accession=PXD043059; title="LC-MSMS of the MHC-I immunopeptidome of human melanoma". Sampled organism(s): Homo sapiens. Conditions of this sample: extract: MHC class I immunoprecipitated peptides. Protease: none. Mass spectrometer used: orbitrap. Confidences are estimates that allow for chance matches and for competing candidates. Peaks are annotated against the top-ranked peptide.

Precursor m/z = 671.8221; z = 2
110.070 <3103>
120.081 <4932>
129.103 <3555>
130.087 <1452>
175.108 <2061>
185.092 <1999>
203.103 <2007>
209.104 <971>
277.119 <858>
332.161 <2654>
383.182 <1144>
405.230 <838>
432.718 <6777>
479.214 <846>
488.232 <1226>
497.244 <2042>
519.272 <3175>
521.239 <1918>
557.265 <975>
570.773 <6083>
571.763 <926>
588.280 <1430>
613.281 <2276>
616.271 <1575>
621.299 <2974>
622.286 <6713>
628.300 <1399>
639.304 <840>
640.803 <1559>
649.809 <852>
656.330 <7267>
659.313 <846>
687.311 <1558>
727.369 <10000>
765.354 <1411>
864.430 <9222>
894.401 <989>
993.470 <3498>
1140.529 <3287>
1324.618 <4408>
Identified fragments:
- imm H, 110.07
- imm F, 120.08
- a2, 175.11
- b2-H2O, 185.09
- b2, 203.10
- int. HA, 209.10
- int. FE, 277.12
- b3-H2O, 332.16
- y3, 405.23
- y7^2, 432.72
- b4, 479.21
- y8-H2O^2, 488.23
- y8^2, 497.24
- y4, 519.27
- y9^2, 570.77
- a5, 588.28
- b10^2, 613.28
- b5, 616.27
- y10^2, 621.30
- y5-NH3, 639.30
- y5, 656.33
- a6, 659.31
- b6, 687.31
- y6, 727.37
- y7, 864.43
- y8, 993.47
- y9, 1140.53
Putative peptide: TTFEHAHNMRV (0.99)
Modified residues: none; Molecular formula: C57H87N19O17S; Theoretical neutral mass: 1341.6248 Da; Precursor error: +3.6 ppm; Explained intensity: 76%; Bond coverage: 9 of 10; Protein: Elongation factor 2 (EEF2, P13639); Protein positions: 486-496; Precursor neutral mass: 1341.630 Da